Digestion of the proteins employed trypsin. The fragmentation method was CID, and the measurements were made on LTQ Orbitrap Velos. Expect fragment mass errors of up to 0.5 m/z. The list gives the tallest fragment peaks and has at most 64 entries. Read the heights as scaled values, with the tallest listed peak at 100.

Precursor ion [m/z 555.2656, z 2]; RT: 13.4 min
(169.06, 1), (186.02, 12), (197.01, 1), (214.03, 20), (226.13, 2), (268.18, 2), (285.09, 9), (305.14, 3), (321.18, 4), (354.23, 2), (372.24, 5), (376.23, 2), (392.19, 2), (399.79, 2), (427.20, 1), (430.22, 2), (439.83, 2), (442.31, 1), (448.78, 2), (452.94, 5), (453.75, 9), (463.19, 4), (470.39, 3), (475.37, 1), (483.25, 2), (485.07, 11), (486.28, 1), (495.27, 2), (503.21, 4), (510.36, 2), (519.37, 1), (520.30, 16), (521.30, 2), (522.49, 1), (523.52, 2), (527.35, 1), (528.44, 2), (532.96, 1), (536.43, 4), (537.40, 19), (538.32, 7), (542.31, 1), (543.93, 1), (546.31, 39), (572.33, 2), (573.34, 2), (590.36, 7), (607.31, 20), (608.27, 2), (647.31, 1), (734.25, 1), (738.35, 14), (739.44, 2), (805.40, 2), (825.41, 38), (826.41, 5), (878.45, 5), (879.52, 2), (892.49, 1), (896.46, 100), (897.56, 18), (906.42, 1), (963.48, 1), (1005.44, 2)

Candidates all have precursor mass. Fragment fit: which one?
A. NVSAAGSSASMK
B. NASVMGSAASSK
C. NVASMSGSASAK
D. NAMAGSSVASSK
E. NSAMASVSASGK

Choice C (NVASMSGSASAK). Matches among the b and y ions: 7 for A, 10 for B, 19 for C, 5 for D and 4 for E.

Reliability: 99%
Annotation: 305.14 is y3 +SAK; 463.19 is y5 +SA; 520.30 is y6 +G; 607.31 is y7 +S; 738.35 is y8 +M; 825.41 is y9 +S; 896.46 is y10 +A; 448.78 is y10²⁺; 214.03 is b2 +NV; 285.09 is b3 +A; 372.24 is b4 +S; 805.40 is b9; 878.45 is y10-H2O; 354.23 is b4-H2O; 186.02 is a2; 546.31 is prec-H2O²⁺; 521.30 is y6 13C; 608.27 is y7 13C; 739.44 is y8 13C; 826.41 is y9 13C; 879.52 is y10-H2O 13C; 897.56 is y10 13C